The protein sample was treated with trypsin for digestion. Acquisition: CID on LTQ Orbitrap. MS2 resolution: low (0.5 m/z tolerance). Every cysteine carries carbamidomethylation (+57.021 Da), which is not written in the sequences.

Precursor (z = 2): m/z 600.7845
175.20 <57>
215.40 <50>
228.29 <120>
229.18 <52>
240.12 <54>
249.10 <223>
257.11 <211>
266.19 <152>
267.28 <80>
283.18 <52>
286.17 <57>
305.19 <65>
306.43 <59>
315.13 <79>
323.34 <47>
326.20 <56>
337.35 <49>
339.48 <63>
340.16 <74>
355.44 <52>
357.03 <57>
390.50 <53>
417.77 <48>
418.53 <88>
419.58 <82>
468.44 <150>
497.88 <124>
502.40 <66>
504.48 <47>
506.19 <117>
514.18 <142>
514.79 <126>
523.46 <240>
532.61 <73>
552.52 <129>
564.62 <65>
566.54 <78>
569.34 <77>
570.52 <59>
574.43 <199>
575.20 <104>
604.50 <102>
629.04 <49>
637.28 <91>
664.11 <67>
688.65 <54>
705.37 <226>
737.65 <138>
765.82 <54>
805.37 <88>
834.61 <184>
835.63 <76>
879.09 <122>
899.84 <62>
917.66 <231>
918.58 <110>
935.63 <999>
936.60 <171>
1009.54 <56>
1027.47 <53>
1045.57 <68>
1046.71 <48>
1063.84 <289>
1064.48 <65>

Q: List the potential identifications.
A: HQTETGEGSVR, confident, 99%

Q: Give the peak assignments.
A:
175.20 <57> y1
215.40 <50> none
228.29 <120> none
229.18 <52> none
240.12 <54> none
249.10 <223> b2-NH3
257.11 <211> none
266.19 <152> b2
267.28 <80> none
283.18 <52> none
286.17 <57> none
305.19 <65> none
306.43 <59> none
315.13 <79> none
323.34 <47> none
326.20 <56> none
337.35 <49> none
339.48 <63> a3
340.16 <74> none
355.44 <52> none
357.03 <57> none
390.50 <53> none
417.77 <48> none
418.53 <88> y4
419.58 <82> none
468.44 <150> a4 or y9(2+)
497.88 <124> none
502.40 <66> none
504.48 <47> none
506.19 <117> none
514.18 <142> b10(2+)
514.79 <126> none
523.46 <240> none
532.61 <73> y10(2+)
552.52 <129> none
564.62 <65> none
566.54 <78> none
569.34 <77> none
570.52 <59> none
574.43 <199> none
575.20 <104> none
604.50 <102> y6
629.04 <49> none
637.28 <91> none
664.11 <67> none
688.65 <54> y7-NH3
705.37 <226> y7
737.65 <138> none
765.82 <54> none
805.37 <88> none
834.61 <184> y8
835.63 <76> y8 13C
879.09 <122> none
899.84 <62> none
917.66 <231> y9-H2O
918.58 <110> y9-H2O 13C
935.63 <999> y9
936.60 <171> y9 13C
1009.54 <56> b10-NH3
1027.47 <53> none
1045.57 <68> y10-H2O
1046.71 <48> none
1063.84 <289> y10
1064.48 <65> none

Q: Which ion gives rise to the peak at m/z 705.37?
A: What appears at m/z 705.37 is y7, namely the last 7 residues (TGEGSVR), charge 1+.

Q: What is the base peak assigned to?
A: The peak at m/z 935.63 is y9: the last 9 residues (TETGEGSVR), charge 1+.

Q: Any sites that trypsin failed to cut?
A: No site was missed.

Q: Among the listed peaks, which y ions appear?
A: y1, y4, y6, y7, y8, y9 and y10.